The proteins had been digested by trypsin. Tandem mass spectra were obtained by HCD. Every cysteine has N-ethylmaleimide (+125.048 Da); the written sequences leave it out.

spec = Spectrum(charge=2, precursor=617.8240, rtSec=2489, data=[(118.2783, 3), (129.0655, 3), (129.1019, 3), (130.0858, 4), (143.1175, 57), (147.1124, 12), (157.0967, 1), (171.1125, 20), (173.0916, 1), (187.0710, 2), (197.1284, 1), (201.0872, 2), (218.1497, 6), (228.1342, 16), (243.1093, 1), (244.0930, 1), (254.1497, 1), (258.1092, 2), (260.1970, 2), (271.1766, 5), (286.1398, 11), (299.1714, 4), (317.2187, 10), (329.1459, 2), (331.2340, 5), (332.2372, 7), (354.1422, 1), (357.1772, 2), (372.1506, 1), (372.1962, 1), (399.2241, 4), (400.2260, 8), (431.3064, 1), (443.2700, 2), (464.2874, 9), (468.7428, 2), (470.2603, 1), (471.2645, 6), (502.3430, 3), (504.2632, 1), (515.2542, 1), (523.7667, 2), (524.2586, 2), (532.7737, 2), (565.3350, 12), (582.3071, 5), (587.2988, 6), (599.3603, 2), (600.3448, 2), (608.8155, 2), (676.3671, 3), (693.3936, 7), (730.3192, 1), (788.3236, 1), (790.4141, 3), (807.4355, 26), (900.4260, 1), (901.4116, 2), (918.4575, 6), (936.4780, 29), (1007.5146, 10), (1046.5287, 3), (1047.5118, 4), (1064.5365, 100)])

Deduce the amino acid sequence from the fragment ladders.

Precursor neutral mass is 1233.633 Da (m/z 617.8240, charge state 2+).

The y series is read from the C-terminus and starts from water plus a proton (19.018):
y1 147.1124: +128.0946 = K
y2 260.1970: +113.0846 = L/I
y3 317.2187: +57.0217 = G
y4 464.2874: +147.0687 = F
y5 565.3350: +101.0476 = T
y6 693.3936: +128.0586 = Q
y7 807.4355: +114.0419 = N
y8 936.4780: +129.0425 = E
y9 1007.5146: +71.0366 = A
y10 1064.5365: +57.0219 = G
Step from the final y ion to the whole peptide (MH+): 170.10 = maybe A + V, or G + L/I; order not shown

b ladder from the N-terminus, baseline proton = 1.007:
b2 171.1125: +170.1052 = maybe A + V, or G + L/I; order not shown
b3 228.1342: +57.0217 = G
b4 299.1714: +71.0372 = A

What the steps support is <gap 170.1052>GAENQTFGLK; they leave the rest open. Any L could be I.

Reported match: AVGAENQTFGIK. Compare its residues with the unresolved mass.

AV weighs 170.106, for the gap of 170.1052.
Its calculated mass is 1233.635 Da, and the precursor gives 1233.633.

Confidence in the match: high
Marked peaks: 1064.5365 (y10), 143.1175 (a2), 936.4780 (y8), 807.4355 (y7), 171.1125 (b2), 228.1342 (b3), 565.3350 (y5), 147.1124 (y1), 1007.5146 (y9), 317.2187 (y3), 464.2874 (y4), 693.3936 (y6), 271.1766 (a4), 582.3071 (y11^2), 1047.5118 (y10-17), 299.1714 (b4), 130.0858 (y1-17), 129.0655 (GA internal), 1046.5287 (y10-18), 790.4141 (y7-17), 129.1019 (y1-18), 676.3671 (y6-17), 608.8155 (precursor-18^2), 532.7737 (y10^2), 258.1092 (GAE internal), 901.4116 (b9-17), 468.7428 (y8^2), 357.1772 (VGAE internal), 523.7667 (y10-18^2), 524.2586 (y10-17^2), 260.1970 (y2), 201.0872 (AE internal), 173.0916 (AE-28 internal), 900.4260 (b9-18), 244.0930 (EN internal), 372.1506 (ENQ internal), 504.2632 (y9^2), 157.0967 (VG internal), 354.1422 (ENQ-18 internal), 243.1093 (NQ internal)